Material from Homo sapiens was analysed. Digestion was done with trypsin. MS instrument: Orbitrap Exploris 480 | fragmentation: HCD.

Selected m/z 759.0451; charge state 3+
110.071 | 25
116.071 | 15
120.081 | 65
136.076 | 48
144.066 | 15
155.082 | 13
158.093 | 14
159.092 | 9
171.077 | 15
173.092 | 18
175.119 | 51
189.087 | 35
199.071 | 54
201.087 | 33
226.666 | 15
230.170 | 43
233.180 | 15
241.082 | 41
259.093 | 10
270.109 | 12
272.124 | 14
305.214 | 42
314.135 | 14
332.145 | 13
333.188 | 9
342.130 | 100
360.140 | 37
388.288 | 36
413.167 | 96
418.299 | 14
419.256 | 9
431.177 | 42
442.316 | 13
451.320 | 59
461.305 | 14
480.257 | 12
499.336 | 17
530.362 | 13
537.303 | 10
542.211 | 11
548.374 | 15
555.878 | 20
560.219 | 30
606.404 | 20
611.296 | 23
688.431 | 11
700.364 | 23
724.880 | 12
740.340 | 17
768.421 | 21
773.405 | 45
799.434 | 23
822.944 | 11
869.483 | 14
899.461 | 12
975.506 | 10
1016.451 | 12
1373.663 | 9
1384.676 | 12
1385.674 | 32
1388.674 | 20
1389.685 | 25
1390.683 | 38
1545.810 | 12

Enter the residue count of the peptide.
The peptide is 17 residues long.

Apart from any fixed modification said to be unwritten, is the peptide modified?
Yes, specifically acetylation on the N-terminus and a TMTpro tag on K9.

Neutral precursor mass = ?
First m/z − 1.00728, then × 3: 2274.113 Da.

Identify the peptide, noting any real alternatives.
(ac)-TDTAEAVPK(tmtpro)FEEMFASR, near certain, 99%

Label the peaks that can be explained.
175.12 -> y(1), 333.19 -> y(3), 480.26 -> y(4), 611.30 -> y(5), 740.34 -> y(6), 1016.45 -> y(8), 724.88 -> y(9)++, 1545.81 -> y(10), 773.41 -> y(10)++, 822.94 -> y(11)++, 144.07 -> b(1), 259.09 -> b(2), 360.14 -> b(3), 431.18 -> b(4), 560.22 -> b(5), 158.09 -> y(1)-NH3, 241.08 -> b(2)-H2O, 342.13 -> b(3)-H2O, 413.17 -> b(4)-H2O, 542.21 -> b(5)-H2O, 116.07 -> a(1), 332.15 -> a(3), 155.08 -> internal-TA-H2O, 173.09 -> internal-TA, 201.09 -> internal-AE, 272.12 -> internal-AEA, 530.36 -> internal-PK(tmtpro), 120.08 -> Imm-F, 305.21 -> intact tag